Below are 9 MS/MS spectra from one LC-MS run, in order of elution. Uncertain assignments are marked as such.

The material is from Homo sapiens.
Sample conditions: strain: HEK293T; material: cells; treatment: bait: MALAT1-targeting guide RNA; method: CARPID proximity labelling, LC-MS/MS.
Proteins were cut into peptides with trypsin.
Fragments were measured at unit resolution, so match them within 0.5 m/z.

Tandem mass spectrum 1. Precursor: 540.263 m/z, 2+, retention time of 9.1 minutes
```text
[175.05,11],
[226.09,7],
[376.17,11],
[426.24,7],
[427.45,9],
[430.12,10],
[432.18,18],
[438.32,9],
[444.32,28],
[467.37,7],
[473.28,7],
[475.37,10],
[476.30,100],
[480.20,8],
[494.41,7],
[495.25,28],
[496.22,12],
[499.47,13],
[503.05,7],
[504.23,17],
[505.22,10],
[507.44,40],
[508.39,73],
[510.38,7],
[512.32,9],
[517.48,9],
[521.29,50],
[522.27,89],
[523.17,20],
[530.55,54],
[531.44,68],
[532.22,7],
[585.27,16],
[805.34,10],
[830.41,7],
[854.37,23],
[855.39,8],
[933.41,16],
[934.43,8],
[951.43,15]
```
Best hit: KPPM(+15.99)N(+0.98)GYQK (almost certain)
Modifications: oxidation on M4 and deamidation on N5
Elemental formula: C47H74N12O15S
Intensity explained: 36%
Observed mass: 1078.511 Da
Peak annotations: [(476.30, "y8++"), (531.44, "p-H2O++"), (495.25, "y4+"), (854.37, "y7+"), (933.41, "b8+"), (585.27, "b5+"), (951.43, "y8+"), (496.22, "y4+ isotope"), (805.34, "b7+"), (438.32, "y3+"), (855.39, "y7+ isotope"), (226.09, "b2+")]

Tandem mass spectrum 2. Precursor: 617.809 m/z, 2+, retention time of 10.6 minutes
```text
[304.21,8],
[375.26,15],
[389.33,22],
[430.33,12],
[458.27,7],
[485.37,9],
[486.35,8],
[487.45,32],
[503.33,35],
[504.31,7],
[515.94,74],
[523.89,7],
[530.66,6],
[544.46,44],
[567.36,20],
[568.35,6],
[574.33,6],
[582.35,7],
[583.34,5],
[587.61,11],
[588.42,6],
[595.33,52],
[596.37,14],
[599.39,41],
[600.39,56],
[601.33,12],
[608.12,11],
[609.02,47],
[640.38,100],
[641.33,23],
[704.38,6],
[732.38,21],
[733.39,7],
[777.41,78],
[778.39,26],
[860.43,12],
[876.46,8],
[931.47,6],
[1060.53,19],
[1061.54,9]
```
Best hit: FGGPVHHQAQ(+0.98)R (almost certain)
Modifications: deamidation on Q10
Elemental formula: C54H79N19O15
Intensity explained: 80%
Protein's organism: Homo sapiens
Observed mass: 1233.603 Da
Peak annotations: [(640.38, "y5+"), (777.41, "y6+"), (515.94, "y9++"), (595.33, "b6+"), (609.02, "p-H2O++"), (544.46, "y10++"), (503.33, "y4+"), (487.45, "y8++"), (778.39, "y6+ isotope"), (641.33, "y5+ isotope"), (389.33, "y6++"), (732.38, "b7+"), (567.36, "a6+"), (1060.53, "b10+"), (375.26, "y3+"), (596.37, "b6+ isotope"), (430.33, "a5+"), (860.43, "b8+"), (1061.54, "b10+ isotope"), (485.37, "y4-H2O+"), (876.46, "y7+"), (304.21, "y2+"), (733.39, "b7+ isotope"), (458.27, "b5+"), (504.31, "y4+ isotope"), (704.38, "a7+"), (931.47, "b9+")]

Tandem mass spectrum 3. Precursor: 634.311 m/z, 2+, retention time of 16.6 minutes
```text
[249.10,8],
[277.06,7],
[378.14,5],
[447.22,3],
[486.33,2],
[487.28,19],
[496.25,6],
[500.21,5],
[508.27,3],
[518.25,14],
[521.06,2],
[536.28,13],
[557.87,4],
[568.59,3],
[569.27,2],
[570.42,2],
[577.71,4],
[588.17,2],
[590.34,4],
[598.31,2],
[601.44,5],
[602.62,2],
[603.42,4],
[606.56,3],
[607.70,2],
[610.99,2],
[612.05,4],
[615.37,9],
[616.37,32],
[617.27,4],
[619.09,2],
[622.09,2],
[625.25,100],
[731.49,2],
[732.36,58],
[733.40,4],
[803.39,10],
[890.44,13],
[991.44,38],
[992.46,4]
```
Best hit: LYTSAPNTSQ(+0.98)GK (more likely than not) or LYTSAPN(+0.98)TSQGK (less likely)
The peaks do not settle the modification site.
Protein's organism: Homo sapiens
Observed mass: 1266.607 Da
Peak annotations, assuming the first: [(625.25, "p-H2O++"), (732.36, "y7+"), (991.44, "y10+"), (487.28, "y10-H2O++"), (518.25, "b5-H2O+"), (890.44, "y9+"), (536.28, "b5+"), (803.39, "y8+"), (615.37, "b6-H2O+"), (249.10, "a2+"), (277.06, "b2+"), (496.25, "y10++"), (378.14, "b3+"), (733.40, "y7+ isotope"), (577.71, "y11++"), (992.46, "y10+ isotope"), (508.27, "a5+"), (447.22, "b4-H2O+")]

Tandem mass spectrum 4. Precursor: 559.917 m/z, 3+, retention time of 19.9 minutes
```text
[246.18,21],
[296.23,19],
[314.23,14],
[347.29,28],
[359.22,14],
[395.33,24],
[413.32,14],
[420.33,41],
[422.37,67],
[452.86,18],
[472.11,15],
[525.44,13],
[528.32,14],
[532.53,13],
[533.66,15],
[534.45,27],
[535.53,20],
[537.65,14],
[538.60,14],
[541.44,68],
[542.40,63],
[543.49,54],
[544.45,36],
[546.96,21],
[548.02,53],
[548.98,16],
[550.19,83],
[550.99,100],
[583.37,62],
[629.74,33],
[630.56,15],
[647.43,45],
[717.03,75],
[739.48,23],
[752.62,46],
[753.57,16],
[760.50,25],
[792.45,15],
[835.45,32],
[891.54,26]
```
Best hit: KFEEEGN(+0.98)PYYSSAR (more likely than not)
Observed mass: 1676.729 Da
Peak annotations: [(717.03, "b12++"), (422.37, "y7++"), (583.37, "y5+"), (752.62, "b13++"), (420.33, "y4+"), (629.74, "b10++"), (835.45, "b7+"), (534.45, "b4+"), (246.18, "y2+"), (413.32, "y7-H2O++")]

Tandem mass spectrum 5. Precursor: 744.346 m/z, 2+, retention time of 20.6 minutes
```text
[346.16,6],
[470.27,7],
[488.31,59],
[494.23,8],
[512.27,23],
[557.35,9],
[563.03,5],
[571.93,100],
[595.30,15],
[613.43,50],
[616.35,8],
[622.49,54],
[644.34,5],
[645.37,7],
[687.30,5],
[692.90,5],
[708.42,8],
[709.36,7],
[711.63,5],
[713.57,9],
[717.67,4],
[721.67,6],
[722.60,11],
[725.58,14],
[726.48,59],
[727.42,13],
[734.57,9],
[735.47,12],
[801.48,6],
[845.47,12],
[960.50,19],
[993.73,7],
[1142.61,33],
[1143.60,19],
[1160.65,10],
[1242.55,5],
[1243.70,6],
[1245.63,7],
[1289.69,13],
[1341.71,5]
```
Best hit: DQ(+0.98)TPDENDQVVVK (almost certain)
Modifications: deamidation on Q2
Elemental formula: C61H98N16O27
Intensity explained: 41%
Protein's organism: Homo sapiens
Observed mass: 1486.677 Da
Peak annotations: [(571.93, "y10++"), (622.49, "y11++"), (613.43, "y11-H2O++"), (1142.61, "y10+"), (735.47, "p-H2O++"), (1243.70, "y11+"), (346.16, "b3+"), (563.03, "y10-H2O++"), (1242.55, "b11+"), (1341.71, "b12+")]

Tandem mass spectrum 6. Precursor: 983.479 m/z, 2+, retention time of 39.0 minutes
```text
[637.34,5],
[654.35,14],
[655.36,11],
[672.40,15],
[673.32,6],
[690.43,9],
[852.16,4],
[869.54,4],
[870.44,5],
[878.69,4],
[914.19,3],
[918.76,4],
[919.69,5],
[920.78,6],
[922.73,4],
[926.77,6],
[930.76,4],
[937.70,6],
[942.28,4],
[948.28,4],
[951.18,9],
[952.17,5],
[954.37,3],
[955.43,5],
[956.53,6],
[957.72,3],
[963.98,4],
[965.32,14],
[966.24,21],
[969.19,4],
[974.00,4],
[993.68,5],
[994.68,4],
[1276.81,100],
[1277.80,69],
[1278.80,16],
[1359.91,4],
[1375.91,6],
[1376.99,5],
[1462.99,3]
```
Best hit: GSGSQSSVPSVDQ(+0.98)FTGVGIR (more likely than not)
Observed mass: 1964.943 Da
Peak annotations: [(1276.81, "y12+"), (1277.80, "y12+ isotope"), (672.40, "b8-H2O+"), (690.43, "b8+"), (956.53, "b11-NH3+"), (1375.91, "y13+"), (993.68, "y9+"), (1376.99, "y13+ isotope"), (878.69, "y8+"), (994.68, "y9+ isotope"), (957.72, "b11-NH3+ isotope"), (1462.99, "y14+")]

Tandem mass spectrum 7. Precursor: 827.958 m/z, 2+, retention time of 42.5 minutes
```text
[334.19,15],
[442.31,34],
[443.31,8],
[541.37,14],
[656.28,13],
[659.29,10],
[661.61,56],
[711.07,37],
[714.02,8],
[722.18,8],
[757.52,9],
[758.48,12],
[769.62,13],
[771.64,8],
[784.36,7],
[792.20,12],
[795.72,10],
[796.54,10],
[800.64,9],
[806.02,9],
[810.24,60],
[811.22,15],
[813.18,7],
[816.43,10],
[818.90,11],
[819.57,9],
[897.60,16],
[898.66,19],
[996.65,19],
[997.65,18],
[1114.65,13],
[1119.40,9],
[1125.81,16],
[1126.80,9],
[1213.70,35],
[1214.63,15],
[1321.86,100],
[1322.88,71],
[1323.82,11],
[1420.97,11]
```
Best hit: SM(+15.99)VPVQ(+0.98)VQLDVPVVK (highly likely)
Modifications: oxidation on M2 and deamidation on Q6
Elemental formula: C74H127N17O23S
Intensity explained: 67%
Protein's organism: Homo sapiens
Observed mass: 1653.901 Da
Peak annotations: [(1321.86, "y12+"), (1322.88, "y12+ isotope"), (661.61, "y12++"), (711.07, "y13++"), (1213.70, "b11+"), (442.31, "y4+"), (996.65, "y9+"), (897.60, "y8+"), (1125.81, "y10+"), (334.19, "b3+"), (1214.63, "b11+ isotope"), (541.37, "y5+"), (769.62, "y7+"), (1114.65, "b10+"), (758.48, "b7+"), (1420.97, "y13+"), (818.90, "p-H2O++"), (659.29, "b6+"), (1126.80, "y10+ isotope"), (443.31, "y4+ isotope"), (784.36, "y14++")]

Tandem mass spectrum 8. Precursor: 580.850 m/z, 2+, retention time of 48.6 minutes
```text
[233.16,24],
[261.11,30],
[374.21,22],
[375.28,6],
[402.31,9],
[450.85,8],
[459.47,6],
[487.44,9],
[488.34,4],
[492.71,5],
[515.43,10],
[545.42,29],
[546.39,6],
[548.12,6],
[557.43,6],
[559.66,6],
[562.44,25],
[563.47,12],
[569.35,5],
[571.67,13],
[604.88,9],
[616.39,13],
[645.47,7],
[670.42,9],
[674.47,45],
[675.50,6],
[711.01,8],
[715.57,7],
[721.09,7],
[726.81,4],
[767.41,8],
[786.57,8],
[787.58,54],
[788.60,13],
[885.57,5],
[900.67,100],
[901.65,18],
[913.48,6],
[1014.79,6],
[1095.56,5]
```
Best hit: FLLLQ(+0.98)GLVEK (almost certain)
Modifications: deamidation on Q5
Elemental formula: C56H93N11O15
Intensity explained: 72%
Protein's organism: Homo sapiens
Observed mass: 1159.685 Da
Peak annotations: [(900.67, "y8+"), (787.58, "y7+"), (674.47, "y6+"), (261.11, "b2+"), (545.42, "y5+"), (233.16, "a2+"), (374.21, "b3+"), (901.65, "y8+ isotope"), (788.60, "y7+ isotope"), (616.39, "b5+"), (487.44, "b4+"), (786.57, "b7+"), (450.85, "y8++"), (645.47, "a6+"), (375.28, "y3+"), (546.39, "y5+ isotope"), (675.50, "y6+ isotope"), (1014.79, "b9+"), (459.47, "a4+"), (885.57, "b8+"), (488.34, "y4+")]

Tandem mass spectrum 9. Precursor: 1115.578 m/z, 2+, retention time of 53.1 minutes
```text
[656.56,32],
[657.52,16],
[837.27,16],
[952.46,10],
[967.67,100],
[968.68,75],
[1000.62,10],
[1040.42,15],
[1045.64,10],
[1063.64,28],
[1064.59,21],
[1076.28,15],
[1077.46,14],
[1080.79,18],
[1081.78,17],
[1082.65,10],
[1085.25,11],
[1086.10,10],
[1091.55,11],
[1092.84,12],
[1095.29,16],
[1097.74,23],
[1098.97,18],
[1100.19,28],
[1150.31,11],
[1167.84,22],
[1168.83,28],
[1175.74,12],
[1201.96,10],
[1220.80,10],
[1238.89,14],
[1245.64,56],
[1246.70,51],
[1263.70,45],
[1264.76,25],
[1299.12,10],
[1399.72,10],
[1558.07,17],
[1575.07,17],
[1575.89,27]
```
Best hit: GAIETYQ(+0.98)EVASLPDVPADLLK (more likely than not)
Observed mass: 2229.141 Da
Peak annotations: [(967.67, "y9+"), (968.68, "y9+ isotope"), (1263.70, "b12+"), (656.56, "y6+"), (1063.64, "b10+"), (1264.76, "b12+ isotope"), (1167.84, "y11+"), (1064.59, "b10+ isotope"), (1080.79, "y10+"), (657.52, "y6+ isotope"), (1238.89, "y12+"), (1045.64, "b10-H2O+"), (1220.80, "y12-H2O+")]